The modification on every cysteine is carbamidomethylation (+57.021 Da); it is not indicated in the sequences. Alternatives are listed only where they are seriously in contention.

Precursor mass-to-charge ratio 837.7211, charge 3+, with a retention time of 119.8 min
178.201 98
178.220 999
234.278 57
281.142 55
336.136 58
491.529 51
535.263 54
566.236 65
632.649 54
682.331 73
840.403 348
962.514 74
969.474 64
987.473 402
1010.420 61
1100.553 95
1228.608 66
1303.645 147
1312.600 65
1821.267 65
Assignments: y4 535.263, y5 682.331, y7 840.403, y8 987.473, y9 1100.553, y11 1228.608, b3 336.136, b10 1010.420
Possible sequences:
1) MGFVMGCAVGMAAGALFGTFSCLR, good, 90%
Modifications: only the fixed ones | Elemental formula: C109H171N29O29S5 | Calculated monoisotopic mass: 2510.1401 Da | Precursor error: +0.5 ppm | Matched intensity: 39% | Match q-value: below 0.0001 | Precursor neutral mass: 2510.141 Da

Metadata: Sampled organism(s): Homo sapiens. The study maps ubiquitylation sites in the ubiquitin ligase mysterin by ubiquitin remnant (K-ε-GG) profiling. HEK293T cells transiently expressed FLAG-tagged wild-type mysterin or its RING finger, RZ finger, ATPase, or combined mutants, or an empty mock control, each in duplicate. Sample details: strain: HEK293T; material: cells; genotype: mysterin RING finger and RZ finger mutant (H4014N/H4509A) overexpression; extract: K-ε-GG ubiquitin remnant peptide enrichment. The proteins were cleaved with trypsin. Mass spectrometer: Orbitrap Fusion Lumos. Fragmentation method: HCD.